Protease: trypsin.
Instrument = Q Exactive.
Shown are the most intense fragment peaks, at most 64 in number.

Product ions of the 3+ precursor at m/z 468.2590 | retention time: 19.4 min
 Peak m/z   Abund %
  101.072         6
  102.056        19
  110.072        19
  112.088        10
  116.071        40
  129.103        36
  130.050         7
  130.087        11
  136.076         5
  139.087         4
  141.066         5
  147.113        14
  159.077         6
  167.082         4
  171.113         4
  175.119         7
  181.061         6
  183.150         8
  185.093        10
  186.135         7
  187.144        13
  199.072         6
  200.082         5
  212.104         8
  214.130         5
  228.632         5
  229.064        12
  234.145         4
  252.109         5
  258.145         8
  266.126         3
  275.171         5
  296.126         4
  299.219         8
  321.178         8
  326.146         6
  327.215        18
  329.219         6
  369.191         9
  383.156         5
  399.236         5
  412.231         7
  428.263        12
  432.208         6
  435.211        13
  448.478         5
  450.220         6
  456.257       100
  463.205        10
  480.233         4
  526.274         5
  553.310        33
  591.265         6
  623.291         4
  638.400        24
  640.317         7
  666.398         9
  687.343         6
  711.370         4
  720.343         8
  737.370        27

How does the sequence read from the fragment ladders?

Precursor m/z 468.2590, charge 3+, neutral mass 1401.755 Da.

y fragments, read from the C-terminus, starting with one water and one proton (19.018):
y1 147.113: +128.095 = K
y2 275.171: +128.058 = Q
y3 412.231: +137.060 = H
y4 526.274: +114.043 = N
y5 640.317: +114.043 = N
y6 737.370: +97.053 = P
Last y ion to whole peptide (MH+): 665.39 = residues not identified by this step

From a start of one proton (1.007), the b ions read from the N-terminal end:
b1 214.130: +213.123 = R with the terminal +57.02
b2 327.215: +113.085 = L/I
b3 456.257: +129.042 = E
b4 553.310: +97.053 = P
b5 666.398: +113.088 = L/I

Record: peptide (+57.02)-RIEPIPNNHQK, matched; mass 1401.748 Da, calculated. These steps cannot tell L from I.

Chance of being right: 0.85
Matched peaks: Q immonium at 101.072; E immonium at 102.056; H immonium at 110.072; R-NH3 immonium at 112.088; y1-H2O at 129.103; y1-NH3 at 130.087; y1 at 147.113; a1 at 186.135; int PN at 212.104; b1 at 214.130; b3^2+ at 228.632; int NH at 252.109; y2-NH3 at 258.145; int HQ at 266.126; y2 at 275.171; a2 at 299.219; int PNN at 326.146; b2 at 327.215; y6^2+ at 369.191; y3 at 412.231; a3 at 428.263; b3 at 456.257; int PNNH at 463.205; y4 at 526.274; b4 at 553.310; int PNNHQ at 591.265; y5-NH3 at 623.291; a5 at 638.400; y5 at 640.317; b5 at 666.398; y6-NH3 at 720.343; y6 at 737.370